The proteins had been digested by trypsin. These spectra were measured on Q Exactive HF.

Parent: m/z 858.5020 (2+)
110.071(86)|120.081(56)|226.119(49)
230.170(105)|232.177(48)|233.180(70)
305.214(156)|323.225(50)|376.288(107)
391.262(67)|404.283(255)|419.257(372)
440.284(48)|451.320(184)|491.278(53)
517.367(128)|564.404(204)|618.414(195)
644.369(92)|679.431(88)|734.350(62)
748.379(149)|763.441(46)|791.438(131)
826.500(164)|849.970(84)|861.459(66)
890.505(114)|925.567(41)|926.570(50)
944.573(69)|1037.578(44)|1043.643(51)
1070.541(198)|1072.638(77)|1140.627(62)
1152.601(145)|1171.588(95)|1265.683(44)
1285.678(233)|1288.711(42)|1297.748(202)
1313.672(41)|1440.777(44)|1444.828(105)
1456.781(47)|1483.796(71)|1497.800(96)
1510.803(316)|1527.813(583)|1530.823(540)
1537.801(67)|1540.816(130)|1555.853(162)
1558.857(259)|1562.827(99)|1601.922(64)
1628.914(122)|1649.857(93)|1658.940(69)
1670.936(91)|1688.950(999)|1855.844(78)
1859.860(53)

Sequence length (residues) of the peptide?
Its length is 9 residues.

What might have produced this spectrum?
(+304.21)-NPQFVFDIK(+304.21) 0.99

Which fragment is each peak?
mz,ion
419.257,b1
564.404,y2
1297.748,y8
451.320,y1
826.500,y4
305.214,whole tag
1152.601,b7
791.438,b4
890.505,b5
644.369,b3
679.431,y3
1072.638,y6
391.262,a1
734.350,int(PQFVFD)
120.081,Imm-F
763.441,a4
1037.578,b6
1265.683,b8
925.567,y5

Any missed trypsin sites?
Zero.

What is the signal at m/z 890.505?
The peak at m/z 890.505 is b5: the first 5 residues (NPQFV), charge 1+.